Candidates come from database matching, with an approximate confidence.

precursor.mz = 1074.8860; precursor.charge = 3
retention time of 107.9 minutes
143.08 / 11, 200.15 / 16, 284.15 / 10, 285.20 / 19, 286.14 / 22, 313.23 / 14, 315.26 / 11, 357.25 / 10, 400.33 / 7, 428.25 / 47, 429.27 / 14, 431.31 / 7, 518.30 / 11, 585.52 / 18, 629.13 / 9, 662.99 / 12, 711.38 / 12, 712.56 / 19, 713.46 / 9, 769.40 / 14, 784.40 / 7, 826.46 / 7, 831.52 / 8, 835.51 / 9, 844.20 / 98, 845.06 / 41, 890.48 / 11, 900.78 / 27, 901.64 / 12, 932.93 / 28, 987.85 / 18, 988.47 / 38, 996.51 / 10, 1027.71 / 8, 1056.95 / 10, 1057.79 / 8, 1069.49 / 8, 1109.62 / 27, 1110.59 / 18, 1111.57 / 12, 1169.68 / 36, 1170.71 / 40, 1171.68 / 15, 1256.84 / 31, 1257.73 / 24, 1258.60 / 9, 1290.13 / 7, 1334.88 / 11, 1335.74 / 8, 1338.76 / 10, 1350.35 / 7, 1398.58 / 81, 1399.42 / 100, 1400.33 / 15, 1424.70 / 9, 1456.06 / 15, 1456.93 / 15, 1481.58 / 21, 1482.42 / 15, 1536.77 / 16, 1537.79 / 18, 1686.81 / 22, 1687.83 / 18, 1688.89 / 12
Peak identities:
ion	m/z
y4	518.30
y7	831.52
y10	1169.68
y10^2	585.52
y11^2	629.13
y15	1686.81
y15^2	844.20
y16^2	900.78
y26^2	1398.58
y27^2	1456.06
b2	143.08
b3	200.15
b4	313.23
b5	428.25
b8	711.38
b14^2	662.99
b15^2	712.56
b16	1536.77
b21^2	1027.71
a4	285.20
a5	400.33
y23^2 or y11	1256.84
b5 13C	429.27
b16 13C	1537.79
y15 13C	1687.83
Best hit: AAGLDPGEGEEGKIVLPEGFSPIQALEELEK (strong, 90%)
Precursor mass error: +0.6 ppm; Intensity explained: 47%; Cleavages seen: 12 of 30; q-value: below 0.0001; Source protein: WD repeat-containing protein 81 (Wdr81, Q5ND34); Residues: 702-732; Residues the ladder does not order: P6-E8, G9-I14, P17-F20, P22-Q24, A25-E27, E28-K31

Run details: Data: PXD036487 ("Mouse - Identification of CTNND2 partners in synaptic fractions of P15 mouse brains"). The specimen is from Mus musculus. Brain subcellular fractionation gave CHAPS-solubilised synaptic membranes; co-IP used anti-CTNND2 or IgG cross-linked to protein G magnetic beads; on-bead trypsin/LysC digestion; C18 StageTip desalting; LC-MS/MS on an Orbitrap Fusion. Conditions of this sample: strain: Swiss; material: brain synaptic membrane fraction; time: postnatal day 15. Enzyme used for proteolysis: trypsin. Fragmentation by HCD; spectra measured on Orbitrap Fusion. Fragment masses are of low resolution, good to about 0.5 m/z.